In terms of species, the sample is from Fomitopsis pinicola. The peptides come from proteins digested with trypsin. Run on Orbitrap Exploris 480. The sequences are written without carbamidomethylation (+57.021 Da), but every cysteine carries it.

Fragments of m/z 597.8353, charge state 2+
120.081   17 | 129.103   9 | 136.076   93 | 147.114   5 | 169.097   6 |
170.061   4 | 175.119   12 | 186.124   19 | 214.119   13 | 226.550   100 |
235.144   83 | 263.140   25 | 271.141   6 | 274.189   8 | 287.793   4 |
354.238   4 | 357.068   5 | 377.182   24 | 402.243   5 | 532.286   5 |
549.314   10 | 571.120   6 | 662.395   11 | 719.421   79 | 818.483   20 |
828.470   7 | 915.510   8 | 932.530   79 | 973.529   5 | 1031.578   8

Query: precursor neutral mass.
By the relation M = (m/z − 1.00728) × 2, M is 1193.656 Da.

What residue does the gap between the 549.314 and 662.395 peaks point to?
Spacing 113.081 -> leucine or isoleucine (L/I), residue mass 113.084.

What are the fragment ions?
- y_1 +R, 175.119
- y_3 +NL, 402.243
- y_4 +F, 549.314
- y_5 +L, 662.395
- y_6 +G, 719.421
- y_7 +V, 818.483
- y_8 +N, 932.530
- b_2 +YV, 263.140
- b_3 +N, 377.182
- y_4-17, 532.286
- y_8-17, 915.510
- a_2, 235.144
- internal-VN-28, 186.124
- internal-VN, 214.119
- internal-NVG, 271.141
- immonium F, 120.081
- immonium Y, 136.076

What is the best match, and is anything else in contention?
YVNVGLFNLR (99%)

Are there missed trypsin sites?
Zero missed sites.

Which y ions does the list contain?
y1, y3, y4, y5, y6, y7 and y8.